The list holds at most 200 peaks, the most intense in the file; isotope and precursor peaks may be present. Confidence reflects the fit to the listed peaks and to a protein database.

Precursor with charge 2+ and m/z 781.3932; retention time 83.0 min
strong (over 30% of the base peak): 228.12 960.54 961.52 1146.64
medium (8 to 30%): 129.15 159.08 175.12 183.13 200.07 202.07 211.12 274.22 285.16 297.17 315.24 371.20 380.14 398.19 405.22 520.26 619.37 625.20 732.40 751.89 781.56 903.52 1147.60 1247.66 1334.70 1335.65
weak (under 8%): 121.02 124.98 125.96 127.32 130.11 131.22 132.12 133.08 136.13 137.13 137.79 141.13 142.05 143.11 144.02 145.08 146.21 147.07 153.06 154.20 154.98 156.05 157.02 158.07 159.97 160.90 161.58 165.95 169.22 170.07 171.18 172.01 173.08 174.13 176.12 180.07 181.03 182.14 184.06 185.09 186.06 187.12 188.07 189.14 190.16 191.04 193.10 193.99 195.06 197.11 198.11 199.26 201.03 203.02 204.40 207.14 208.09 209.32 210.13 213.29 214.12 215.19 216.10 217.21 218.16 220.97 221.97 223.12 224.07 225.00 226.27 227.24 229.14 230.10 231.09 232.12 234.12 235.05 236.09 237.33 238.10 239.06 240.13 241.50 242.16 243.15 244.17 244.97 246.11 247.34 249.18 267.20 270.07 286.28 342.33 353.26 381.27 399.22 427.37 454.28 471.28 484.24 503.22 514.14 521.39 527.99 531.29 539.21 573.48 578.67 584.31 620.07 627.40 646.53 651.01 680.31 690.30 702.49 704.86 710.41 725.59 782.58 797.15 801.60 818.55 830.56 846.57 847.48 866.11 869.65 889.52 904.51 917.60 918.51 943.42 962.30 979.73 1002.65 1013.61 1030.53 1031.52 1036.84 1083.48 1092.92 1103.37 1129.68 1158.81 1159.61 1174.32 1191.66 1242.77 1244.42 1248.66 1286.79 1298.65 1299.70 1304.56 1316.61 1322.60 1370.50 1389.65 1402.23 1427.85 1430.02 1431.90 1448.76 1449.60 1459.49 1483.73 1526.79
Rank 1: INSTWGGNLVDMVR
Confidence: secure, 99%
Modified residues: none
Formula: C67H108N20O21S
Theoretical neutral mass: 1560.7719 Da
Precursor mass error: -0.0 ppm
Bond coverage: 12 of 13
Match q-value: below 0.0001
From protein: L-lysine-epsilon aminotransferase (lat, I7FH82)
Order not fixed by the main ion series: I1-N2
What each peak is: 175.12 [y1]; 274.22 [y2]; 405.22 [y3]; 520.26 [y4]; 619.37 [y5]; 732.40 [y6]; 846.57 [y7]; 903.52 [y8]; 960.54 [y9]; 1146.64 [y10]; 1247.66 [y11]; 1334.70 [y12]; 228.12 [b2]; 315.24 [b3]; 830.56 [b8]; 503.22 [y4-NH3]; 1316.61 [y12-H2O]; 210.13 [b2-H2O]; 211.12 [b2-NH3]; 297.17 [b3-H2O]; 398.19 [b4-H2O]; 584.31 [b5-H2O]; 200.07 [a2]; 159.08 [W immonium]; 521.39 [y4 M+1]; 847.48 [y7 M+1]; 904.51 [y8 M+1]; 961.52 [y9 M+1]; 1147.60 [y10 M+1]; 1248.66 [y11 M+1]; 1335.65 [y12 M+1]

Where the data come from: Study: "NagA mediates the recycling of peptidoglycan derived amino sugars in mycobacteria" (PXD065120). The specimen is from Mycolicibacterium smegmatis. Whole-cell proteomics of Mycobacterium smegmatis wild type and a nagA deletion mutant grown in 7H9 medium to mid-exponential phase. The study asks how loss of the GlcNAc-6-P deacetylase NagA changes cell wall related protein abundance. Recorded for this sample: material: whole cells; medium: Middlebrook 7H9; time: mid-exponential phase (OD600 0.8); genotype: nagA deletion mutant. The protease used was trypsin. MS instrument: Orbitrap Fusion. Fragment masses are of low resolution, good to about 0.5 m/z.